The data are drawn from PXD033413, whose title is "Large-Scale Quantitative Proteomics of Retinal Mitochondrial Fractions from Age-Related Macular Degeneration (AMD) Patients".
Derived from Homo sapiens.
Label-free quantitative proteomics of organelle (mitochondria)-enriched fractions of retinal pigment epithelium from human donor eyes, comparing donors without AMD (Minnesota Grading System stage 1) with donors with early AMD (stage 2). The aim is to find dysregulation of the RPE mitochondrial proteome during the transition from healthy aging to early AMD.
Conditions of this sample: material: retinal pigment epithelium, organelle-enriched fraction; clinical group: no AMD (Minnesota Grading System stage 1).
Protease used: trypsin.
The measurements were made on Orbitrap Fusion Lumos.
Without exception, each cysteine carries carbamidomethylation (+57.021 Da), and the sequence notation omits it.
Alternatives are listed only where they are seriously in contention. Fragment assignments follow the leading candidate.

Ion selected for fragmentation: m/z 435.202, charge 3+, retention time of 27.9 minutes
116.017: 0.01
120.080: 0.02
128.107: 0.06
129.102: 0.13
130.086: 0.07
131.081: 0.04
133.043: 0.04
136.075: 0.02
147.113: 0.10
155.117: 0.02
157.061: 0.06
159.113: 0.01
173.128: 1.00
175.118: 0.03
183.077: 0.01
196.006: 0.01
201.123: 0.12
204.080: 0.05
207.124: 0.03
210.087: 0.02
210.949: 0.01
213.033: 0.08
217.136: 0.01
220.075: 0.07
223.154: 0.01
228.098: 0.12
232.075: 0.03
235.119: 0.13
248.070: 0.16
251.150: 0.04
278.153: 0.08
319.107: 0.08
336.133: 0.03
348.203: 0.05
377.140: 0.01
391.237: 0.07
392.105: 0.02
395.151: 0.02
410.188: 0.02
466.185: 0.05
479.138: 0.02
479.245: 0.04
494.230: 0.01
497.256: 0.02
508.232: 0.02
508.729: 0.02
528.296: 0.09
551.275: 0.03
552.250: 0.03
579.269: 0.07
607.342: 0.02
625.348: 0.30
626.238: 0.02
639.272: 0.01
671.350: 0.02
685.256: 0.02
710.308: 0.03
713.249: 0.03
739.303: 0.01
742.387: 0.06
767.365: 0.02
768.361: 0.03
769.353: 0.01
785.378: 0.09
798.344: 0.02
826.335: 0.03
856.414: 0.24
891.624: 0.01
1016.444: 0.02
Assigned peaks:
147.113: y1 +K
278.153: y2 +M
391.237: y3 +L
528.296: y4 +H
625.348: y5 +P
785.378: y6 +C
856.414: y7 +A
1016.444: y8 +C
508.729: y8++
201.123: b2 +TV
129.102: y1-H2O
130.086: y1-NH3
173.128: a2
204.080: int. CA-CO
207.124: int. PH-CO
220.075: int. SC-CO
223.154: int. HL-CO
232.075: int. CA
235.119: int. PH
248.070: int. SC
251.150: int. HL
319.107: int. SCA
348.203: int. PHL
392.105: int. CAC
395.151: int. CPH
466.185: int. ACPH
479.138: int. SCAC
479.245: int. PHLM
508.232: int. CPHL
133.043: C(cam) immonium
Possible peptides:
- TVSCACPHLMK: 0.99
Mods: only the fixed ones
Calculated monoisotopic mass: 1302.5883 Da
Intensity explained: 74%
Cleavages seen: 9 of 10
Protein's organism: Homo sapiens
Measured neutral mass: 1302.584 Da